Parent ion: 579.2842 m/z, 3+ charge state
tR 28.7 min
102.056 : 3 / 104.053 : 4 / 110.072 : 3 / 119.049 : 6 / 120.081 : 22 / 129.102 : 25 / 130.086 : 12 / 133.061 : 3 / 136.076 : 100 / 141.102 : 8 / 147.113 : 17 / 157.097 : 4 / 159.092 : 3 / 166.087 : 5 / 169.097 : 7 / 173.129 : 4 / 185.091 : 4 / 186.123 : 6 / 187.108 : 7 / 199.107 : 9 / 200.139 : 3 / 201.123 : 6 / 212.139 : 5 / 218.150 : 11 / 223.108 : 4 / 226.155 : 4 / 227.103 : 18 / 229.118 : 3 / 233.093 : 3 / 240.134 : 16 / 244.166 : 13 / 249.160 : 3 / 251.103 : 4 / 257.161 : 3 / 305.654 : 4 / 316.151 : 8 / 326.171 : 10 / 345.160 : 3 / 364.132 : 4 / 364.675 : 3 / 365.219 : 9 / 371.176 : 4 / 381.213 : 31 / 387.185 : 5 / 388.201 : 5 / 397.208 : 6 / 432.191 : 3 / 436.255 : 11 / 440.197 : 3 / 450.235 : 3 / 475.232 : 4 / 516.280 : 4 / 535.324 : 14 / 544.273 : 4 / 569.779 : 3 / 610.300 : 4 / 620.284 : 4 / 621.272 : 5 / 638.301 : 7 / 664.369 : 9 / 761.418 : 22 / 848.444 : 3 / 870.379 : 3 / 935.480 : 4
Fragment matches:
Imm-E 102.056
Imm-M 104.053
b2-H2O²⁺ 120.081
y1-H2O 129.102
y1-NH3 130.086
Imm-Y 136.076
y1 147.113
internal SP-CO 157.097
internal SP 185.091
internal PE-CO 199.107
y2-H2O 200.139
y2-NH3 201.123
y2 218.150
internal SY-CO 223.108
internal PE 227.103
b4-H2O²⁺ 229.118
internal SY-H2O 233.093
b2-NH3 240.134
internal SY 251.103
b2 257.161
internal PEV 326.171
y3 365.219
b3-NH3 371.176
y7²⁺ 381.213
b3 388.201
internal PEVA 397.208
y4 436.255
b4 475.232
y5 535.324
internal PEVAF 544.273
a5 610.300
b5-H2O 620.284
b5-NH3 621.272
b5 638.301
y6 664.369
y7 761.418
y8 848.444
b7-H2O 870.379
y9 935.480
Suggested sequence: AK[Carbamidomethyl]MSYYSSPEVAFAK [0.45] or [Carbamidomethyl]-AKMSYYSSPEVAFAK [0.30]
These differ only in where the modification sits.

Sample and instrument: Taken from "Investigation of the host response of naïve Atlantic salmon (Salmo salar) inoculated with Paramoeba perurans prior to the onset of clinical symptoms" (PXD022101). The sample material stems from Salmo salar. Serum diluted in Tris/SDS buffer, reduced with DTT, FASP clean-up, iodoacetamide alkylation, trypsin digestion, C18 StageTip desalting; 60 min C18 nanoLC gradient, Q Exactive data-dependent top-12 HCD, label-free. Digestion enzyme: trypsin. Fragment spectra were generated by HCD and measured on Q Exactive.